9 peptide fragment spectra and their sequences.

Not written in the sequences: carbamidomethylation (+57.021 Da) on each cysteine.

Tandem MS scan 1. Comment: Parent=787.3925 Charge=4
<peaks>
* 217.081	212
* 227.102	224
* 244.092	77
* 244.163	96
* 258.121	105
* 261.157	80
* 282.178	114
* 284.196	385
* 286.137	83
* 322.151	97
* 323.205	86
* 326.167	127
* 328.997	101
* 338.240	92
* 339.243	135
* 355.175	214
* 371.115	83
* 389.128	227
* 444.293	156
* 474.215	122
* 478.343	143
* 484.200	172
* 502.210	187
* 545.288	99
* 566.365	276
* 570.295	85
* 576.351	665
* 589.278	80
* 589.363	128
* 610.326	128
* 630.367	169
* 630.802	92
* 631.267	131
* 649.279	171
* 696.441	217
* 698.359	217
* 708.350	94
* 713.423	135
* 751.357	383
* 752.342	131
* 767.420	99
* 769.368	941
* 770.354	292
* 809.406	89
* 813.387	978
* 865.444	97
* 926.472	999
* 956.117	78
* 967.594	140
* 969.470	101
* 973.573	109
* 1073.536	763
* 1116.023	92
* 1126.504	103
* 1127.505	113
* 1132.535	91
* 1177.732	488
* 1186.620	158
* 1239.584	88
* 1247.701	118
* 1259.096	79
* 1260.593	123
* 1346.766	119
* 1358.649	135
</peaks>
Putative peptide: IPAWYATLEEDQLKEVGAYSDHWVVAR, probability 0.90
Modifications: none
Bonds covered: 9 of 26
What each peak is:
<peaks>
* 217.081	212 = unknown
* 227.102	224 = unknown
* 244.092	77 = unknown
* 244.163	96 = unknown
* 258.121	105 = unknown
* 261.157	80 = unknown
* 282.178	114 = b3
* 284.196	385 = unknown
* 286.137	83 = unknown
* 322.151	97 = unknown
* 323.205	86 = unknown
* 326.167	127 = unknown
* 328.997	101 = unknown
* 338.240	92 = unknown
* 339.243	135 = unknown
* 355.175	214 = unknown
* 371.115	83 = unknown
* 389.128	227 = unknown
* 444.293	156 = y4
* 474.215	122 = unknown
* 478.343	143 = unknown
* 484.200	172 = unknown
* 502.210	187 = unknown
* 545.288	99 = unknown
* 566.365	276 = unknown
* 570.295	85 = unknown
* 576.351	665 = unknown
* 589.278	80 = unknown
* 589.363	128 = unknown
* 610.326	128 = unknown
* 630.367	169 = y5
* 630.802	92 = y11^2
* 631.267	131 = unknown
* 649.279	171 = unknown
* 696.441	217 = unknown
* 698.359	217 = unknown
* 708.350	94 = unknown
* 713.423	135 = unknown
* 751.357	383 = unknown
* 752.342	131 = unknown
* 767.420	99 = y6
* 769.368	941 = unknown
* 770.354	292 = unknown
* 809.406	89 = unknown
* 813.387	978 = unknown
* 865.444	97 = y15^2
* 926.472	999 = unknown
* 956.117	78 = unknown
* 967.594	140 = unknown
* 969.470	101 = y8
* 973.573	109 = unknown
* 1073.536	763 = unknown
* 1116.023	92 = y19^2
* 1126.504	103 = unknown
* 1127.505	113 = unknown
* 1132.535	91 = y9
* 1177.732	488 = unknown
* 1186.620	158 = unknown
* 1239.584	88 = unknown
* 1247.701	118 = unknown
* 1259.096	79 = b22^2
* 1260.593	123 = y11
* 1346.766	119 = unknown
* 1358.649	135 = unknown
</peaks>

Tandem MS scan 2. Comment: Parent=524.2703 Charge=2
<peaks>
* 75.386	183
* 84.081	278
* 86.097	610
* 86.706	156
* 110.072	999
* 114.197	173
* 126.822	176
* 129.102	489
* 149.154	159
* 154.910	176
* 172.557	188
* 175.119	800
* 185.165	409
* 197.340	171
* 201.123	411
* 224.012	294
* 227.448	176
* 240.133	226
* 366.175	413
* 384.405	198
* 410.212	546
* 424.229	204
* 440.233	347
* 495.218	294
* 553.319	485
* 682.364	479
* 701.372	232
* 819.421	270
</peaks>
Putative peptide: DIHEIHQR, probability 0.99
Modifications: none
Bonds covered: 5 of 7
What each peak is:
<peaks>
* 75.386	183 = unknown
* 84.081	278 = unknown
* 86.097	610 = imm L/I
* 86.706	156 = unknown
* 110.072	999 = imm H
* 114.197	173 = unknown
* 126.822	176 = unknown
* 129.102	489 = unknown
* 149.154	159 = unknown
* 154.910	176 = unknown
* 172.557	188 = unknown
* 175.119	800 = y1
* 185.165	409 = unknown
* 197.340	171 = unknown
* 201.123	411 = a2
* 224.012	294 = unknown
* 227.448	176 = unknown
* 240.133	226 = unknown
* 366.175	413 = b3
* 384.405	198 = unknown
* 410.212	546 = y6^2
* 424.229	204 = unknown
* 440.233	347 = y3
* 495.218	294 = b4
* 553.319	485 = y4
* 682.364	479 = y5
* 701.372	232 = unknown
* 819.421	270 = y6
</peaks>

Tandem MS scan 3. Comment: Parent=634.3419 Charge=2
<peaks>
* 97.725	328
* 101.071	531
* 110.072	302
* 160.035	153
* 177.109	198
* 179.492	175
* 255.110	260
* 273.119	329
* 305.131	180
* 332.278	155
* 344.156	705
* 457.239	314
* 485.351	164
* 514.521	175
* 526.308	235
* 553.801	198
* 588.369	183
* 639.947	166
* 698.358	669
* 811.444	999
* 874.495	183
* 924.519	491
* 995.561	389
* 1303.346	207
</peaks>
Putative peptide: GSQAILGDGHGKK, probability 0.90
Modifications: none
Bonds covered: 5 of 12
What each peak is:
<peaks>
* 97.725	328 = unknown
* 101.071	531 = imm Q
* 110.072	302 = imm H
* 160.035	153 = unknown
* 177.109	198 = unknown
* 179.492	175 = unknown
* 255.110	260 = b3-18
* 273.119	329 = b3
* 305.131	180 = unknown
* 332.278	155 = unknown
* 344.156	705 = b4
* 457.239	314 = b5
* 485.351	164 = unknown
* 514.521	175 = unknown
* 526.308	235 = y5
* 553.801	198 = y11-17^2
* 588.369	183 = unknown
* 639.947	166 = unknown
* 698.358	669 = y7
* 811.444	999 = y8
* 874.495	183 = unknown
* 924.519	491 = y9
* 995.561	389 = y10
* 1303.346	207 = unknown
</peaks>

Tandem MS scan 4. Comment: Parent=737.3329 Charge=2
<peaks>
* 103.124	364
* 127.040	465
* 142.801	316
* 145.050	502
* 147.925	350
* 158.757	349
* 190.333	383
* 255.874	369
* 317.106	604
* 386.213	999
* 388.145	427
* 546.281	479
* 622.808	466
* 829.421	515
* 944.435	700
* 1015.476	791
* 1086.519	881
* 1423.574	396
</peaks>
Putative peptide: SDNAAADAEKDGGPR, probability 0.90
Modifications: none
Bonds covered: 6 of 14
What each peak is:
<peaks>
* 103.124	364 = unknown
* 127.040	465 = unknown
* 142.801	316 = unknown
* 145.050	502 = unknown
* 147.925	350 = unknown
* 158.757	349 = unknown
* 190.333	383 = unknown
* 255.874	369 = unknown
* 317.106	604 = b3
* 386.213	999 = y4
* 388.145	427 = b4
* 546.281	479 = unknown
* 622.808	466 = unknown
* 829.421	515 = y8
* 944.435	700 = y9
* 1015.476	791 = y10
* 1086.519	881 = y11
* 1423.574	396 = unknown
</peaks>

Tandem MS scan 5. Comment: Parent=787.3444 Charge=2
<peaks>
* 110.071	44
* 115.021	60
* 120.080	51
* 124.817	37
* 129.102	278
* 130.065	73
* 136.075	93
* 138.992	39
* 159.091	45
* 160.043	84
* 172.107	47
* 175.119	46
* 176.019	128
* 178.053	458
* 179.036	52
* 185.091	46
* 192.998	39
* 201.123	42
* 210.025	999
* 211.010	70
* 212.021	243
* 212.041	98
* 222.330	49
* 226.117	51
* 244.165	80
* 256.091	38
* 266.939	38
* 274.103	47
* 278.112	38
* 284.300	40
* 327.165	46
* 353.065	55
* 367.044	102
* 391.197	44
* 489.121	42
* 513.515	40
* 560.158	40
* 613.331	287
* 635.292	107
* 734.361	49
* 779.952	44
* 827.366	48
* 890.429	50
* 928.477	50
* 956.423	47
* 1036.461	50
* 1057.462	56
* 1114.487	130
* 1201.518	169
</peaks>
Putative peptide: EGSVSGTESEFSMAR, probability 0.90
Modifications: none
Bonds covered: 7 of 14
What each peak is:
<peaks>
* 110.071	44 = unknown
* 115.021	60 = unknown
* 120.080	51 = imm F
* 124.817	37 = unknown
* 129.102	278 = unknown
* 130.065	73 = unknown
* 136.075	93 = unknown
* 138.992	39 = unknown
* 159.091	45 = unknown
* 160.043	84 = unknown
* 172.107	47 = unknown
* 175.119	46 = y1
* 176.019	128 = unknown
* 178.053	458 = unknown
* 179.036	52 = unknown
* 185.091	46 = unknown
* 192.998	39 = unknown
* 201.123	42 = unknown
* 210.025	999 = unknown
* 211.010	70 = unknown
* 212.021	243 = unknown
* 212.041	98 = unknown
* 222.330	49 = unknown
* 226.117	51 = unknown
* 244.165	80 = unknown
* 256.091	38 = b3-18
* 266.939	38 = unknown
* 274.103	47 = b3
* 278.112	38 = unknown
* 284.300	40 = unknown
* 327.165	46 = unknown
* 353.065	55 = unknown
* 367.044	102 = unknown
* 391.197	44 = unknown
* 489.121	42 = unknown
* 513.515	40 = unknown
* 560.158	40 = unknown
* 613.331	287 = unknown
* 635.292	107 = unknown
* 734.361	49 = unknown
* 779.952	44 = unknown
* 827.366	48 = y7
* 890.429	50 = unknown
* 928.477	50 = unknown
* 956.423	47 = y8
* 1036.461	50 = unknown
* 1057.462	56 = y9
* 1114.487	130 = y10
* 1201.518	169 = y11
</peaks>

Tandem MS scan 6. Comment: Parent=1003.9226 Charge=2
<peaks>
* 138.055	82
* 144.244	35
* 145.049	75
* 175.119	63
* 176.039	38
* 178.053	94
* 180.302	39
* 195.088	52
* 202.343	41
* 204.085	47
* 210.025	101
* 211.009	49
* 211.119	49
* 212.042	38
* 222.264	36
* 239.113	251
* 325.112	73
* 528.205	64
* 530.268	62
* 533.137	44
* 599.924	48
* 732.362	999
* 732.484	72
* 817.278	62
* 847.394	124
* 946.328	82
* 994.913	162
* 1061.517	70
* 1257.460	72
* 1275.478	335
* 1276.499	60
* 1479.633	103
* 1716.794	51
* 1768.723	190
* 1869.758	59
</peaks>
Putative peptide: HTSSDCEETLDPSTGNTR, probability 0.90
Modifications: only the fixed ones
Bonds covered: 8 of 17
What each peak is:
<peaks>
* 138.055	82 = unknown
* 144.244	35 = unknown
* 145.049	75 = unknown
* 175.119	63 = y1
* 176.039	38 = unknown
* 178.053	94 = unknown
* 180.302	39 = unknown
* 195.088	52 = unknown
* 202.343	41 = unknown
* 204.085	47 = unknown
* 210.025	101 = unknown
* 211.009	49 = unknown
* 211.119	49 = a2
* 212.042	38 = unknown
* 222.264	36 = unknown
* 239.113	251 = b2
* 325.112	73 = unknown
* 528.205	64 = b5
* 530.268	62 = y5-18
* 533.137	44 = unknown
* 599.924	48 = unknown
* 732.362	999 = y7
* 732.484	72 = unknown
* 817.278	62 = b7
* 847.394	124 = y8
* 946.328	82 = b8
* 994.913	162 = p-18^2
* 1061.517	70 = y10
* 1257.460	72 = b11-18
* 1275.478	335 = b11
* 1276.499	60 = unknown
* 1479.633	103 = y13
* 1716.794	51 = unknown
* 1768.723	190 = y16
* 1869.758	59 = y17
</peaks>

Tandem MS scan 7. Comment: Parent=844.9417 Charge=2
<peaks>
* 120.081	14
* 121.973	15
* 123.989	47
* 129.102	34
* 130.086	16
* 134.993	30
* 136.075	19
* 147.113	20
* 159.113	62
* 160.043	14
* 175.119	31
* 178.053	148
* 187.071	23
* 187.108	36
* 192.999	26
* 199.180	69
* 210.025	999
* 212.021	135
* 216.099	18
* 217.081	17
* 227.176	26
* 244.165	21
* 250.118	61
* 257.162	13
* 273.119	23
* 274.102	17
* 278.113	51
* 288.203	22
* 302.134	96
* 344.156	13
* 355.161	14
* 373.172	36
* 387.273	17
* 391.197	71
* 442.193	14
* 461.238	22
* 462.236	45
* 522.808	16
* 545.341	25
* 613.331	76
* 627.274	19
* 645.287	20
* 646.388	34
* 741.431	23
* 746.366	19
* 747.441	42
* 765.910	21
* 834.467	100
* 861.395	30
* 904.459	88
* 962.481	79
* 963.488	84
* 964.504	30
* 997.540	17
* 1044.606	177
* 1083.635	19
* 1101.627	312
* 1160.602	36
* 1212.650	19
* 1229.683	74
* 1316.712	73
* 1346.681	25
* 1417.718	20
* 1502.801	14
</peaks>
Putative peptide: SVDASQGPISTTASVIR, probability 0.99
Modifications: none
Bonds covered: 13 of 16
What each peak is:
<peaks>
* 120.081	14 = unknown
* 121.973	15 = unknown
* 123.989	47 = unknown
* 129.102	34 = unknown
* 130.086	16 = unknown
* 134.993	30 = unknown
* 136.075	19 = unknown
* 147.113	20 = unknown
* 159.113	62 = a2
* 160.043	14 = unknown
* 175.119	31 = y1
* 178.053	148 = unknown
* 187.071	23 = unknown
* 187.108	36 = b2
* 192.999	26 = unknown
* 199.180	69 = unknown
* 210.025	999 = unknown
* 212.021	135 = unknown
* 216.099	18 = unknown
* 217.081	17 = unknown
* 227.176	26 = unknown
* 244.165	21 = unknown
* 250.118	61 = unknown
* 257.162	13 = unknown
* 273.119	23 = int SQG
* 274.102	17 = int DAS
* 278.113	51 = unknown
* 288.203	22 = y2
* 302.134	96 = b3
* 344.156	13 = int ASQG
* 355.161	14 = b4-18
* 373.172	36 = b4
* 387.273	17 = y3
* 391.197	71 = unknown
* 442.193	14 = b5-18
* 461.238	22 = unknown
* 462.236	45 = unknown
* 522.808	16 = y10^2
* 545.341	25 = y5
* 613.331	76 = unknown
* 627.274	19 = b7-18
* 645.287	20 = b7
* 646.388	34 = y6
* 741.431	23 = unknown
* 746.366	19 = unknown
* 747.441	42 = y7
* 765.910	21 = unknown
* 834.467	100 = y8
* 861.395	30 = unknown
* 904.459	88 = unknown
* 962.481	79 = unknown
* 963.488	84 = unknown
* 964.504	30 = unknown
* 997.540	17 = unknown
* 1044.606	177 = y10
* 1083.635	19 = unknown
* 1101.627	312 = y11
* 1160.602	36 = unknown
* 1212.650	19 = y12-17
* 1229.683	74 = y12
* 1316.712	73 = y13
* 1346.681	25 = unknown
* 1417.718	20 = unknown
* 1502.801	14 = unknown
</peaks>

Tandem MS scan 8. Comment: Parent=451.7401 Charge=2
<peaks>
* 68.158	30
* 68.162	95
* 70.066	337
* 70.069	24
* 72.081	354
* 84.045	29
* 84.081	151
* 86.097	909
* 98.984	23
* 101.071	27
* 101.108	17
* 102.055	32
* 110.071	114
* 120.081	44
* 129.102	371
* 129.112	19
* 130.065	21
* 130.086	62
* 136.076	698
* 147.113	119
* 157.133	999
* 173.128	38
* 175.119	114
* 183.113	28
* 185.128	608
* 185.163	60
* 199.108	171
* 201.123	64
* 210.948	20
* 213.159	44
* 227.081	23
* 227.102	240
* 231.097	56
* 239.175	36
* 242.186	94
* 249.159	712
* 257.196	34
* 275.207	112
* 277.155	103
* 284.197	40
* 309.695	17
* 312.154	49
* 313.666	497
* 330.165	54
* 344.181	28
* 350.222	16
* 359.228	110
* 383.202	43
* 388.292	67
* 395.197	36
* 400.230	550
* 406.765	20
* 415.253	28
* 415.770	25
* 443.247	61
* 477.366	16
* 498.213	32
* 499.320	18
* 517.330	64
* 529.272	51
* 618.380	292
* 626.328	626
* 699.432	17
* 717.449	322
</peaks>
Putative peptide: LYPEPQR, probability 0.95
Modifications: none
Bonds covered: 5 of 6
What each peak is:
<peaks>
* 68.158	30 = unknown
* 68.162	95 = unknown
* 70.066	337 = imm P
* 70.069	24 = unknown
* 72.081	354 = unknown
* 84.045	29 = imm E-18
* 84.081	151 = unknown
* 86.097	909 = imm L/I
* 98.984	23 = unknown
* 101.071	27 = imm Q
* 101.108	17 = unknown
* 102.055	32 = imm E
* 110.071	114 = unknown
* 120.081	44 = unknown
* 129.102	371 = unknown
* 129.112	19 = imm R
* 130.065	21 = unknown
* 130.086	62 = unknown
* 136.076	698 = imm Y
* 147.113	119 = unknown
* 157.133	999 = unknown
* 173.128	38 = unknown
* 175.119	114 = y1
* 183.113	28 = unknown
* 185.128	608 = unknown
* 185.163	60 = unknown
* 199.108	171 = int PE-28
* 201.123	64 = unknown
* 210.948	20 = unknown
* 213.159	44 = unknown
* 227.081	23 = unknown
* 227.102	240 = int PE
* 231.097	56 = unknown
* 239.175	36 = unknown
* 242.186	94 = unknown
* 249.159	712 = a2
* 257.196	34 = unknown
* 275.207	112 = unknown
* 277.155	103 = b2
* 284.197	40 = unknown
* 309.695	17 = unknown
* 312.154	49 = unknown
* 313.666	497 = y5^2
* 330.165	54 = unknown
* 344.181	28 = unknown
* 350.222	16 = unknown
* 359.228	110 = unknown
* 383.202	43 = y3-17
* 388.292	67 = unknown
* 395.197	36 = y6^2
* 400.230	550 = y3
* 406.765	20 = unknown
* 415.253	28 = unknown
* 415.770	25 = unknown
* 443.247	61 = unknown
* 477.366	16 = unknown
* 498.213	32 = unknown
* 499.320	18 = unknown
* 517.330	64 = unknown
* 529.272	51 = y4
* 618.380	292 = unknown
* 626.328	626 = y5
* 699.432	17 = unknown
* 717.449	322 = unknown
</peaks>

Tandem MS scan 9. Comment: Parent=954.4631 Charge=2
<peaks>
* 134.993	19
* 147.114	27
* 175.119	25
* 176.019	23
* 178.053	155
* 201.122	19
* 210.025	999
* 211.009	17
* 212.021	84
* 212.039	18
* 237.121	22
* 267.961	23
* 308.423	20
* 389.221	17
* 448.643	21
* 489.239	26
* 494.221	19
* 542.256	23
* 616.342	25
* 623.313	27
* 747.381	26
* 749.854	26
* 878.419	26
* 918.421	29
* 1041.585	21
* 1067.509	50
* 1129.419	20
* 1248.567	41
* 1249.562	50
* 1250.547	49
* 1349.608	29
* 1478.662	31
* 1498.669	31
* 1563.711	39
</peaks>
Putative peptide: LSTKEVDEQMMNIQNK, probability 0.90
Modifications: none
Bonds covered: 9 of 15
What each peak is:
<peaks>
* 134.993	19 = unknown
* 147.114	27 = y1
* 175.119	25 = unknown
* 176.019	23 = unknown
* 178.053	155 = unknown
* 201.122	19 = b2
* 210.025	999 = unknown
* 211.009	17 = unknown
* 212.021	84 = unknown
* 212.039	18 = unknown
* 237.121	22 = unknown
* 267.961	23 = unknown
* 308.423	20 = unknown
* 389.221	17 = y3
* 448.643	21 = unknown
* 489.239	26 = unknown
* 494.221	19 = unknown
* 542.256	23 = unknown
* 616.342	25 = y5
* 623.313	27 = unknown
* 747.381	26 = y6
* 749.854	26 = unknown
* 878.419	26 = y7
* 918.421	29 = unknown
* 1041.585	21 = unknown
* 1067.509	50 = unknown
* 1129.419	20 = unknown
* 1248.567	41 = unknown
* 1249.562	50 = unknown
* 1250.547	49 = y10
* 1349.608	29 = y11
* 1478.662	31 = y12
* 1498.669	31 = unknown
* 1563.711	39 = unknown
</peaks>

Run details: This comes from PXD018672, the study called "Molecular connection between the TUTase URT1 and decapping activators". Biological source: Arabidopsis thaliana. Digest: trypsin.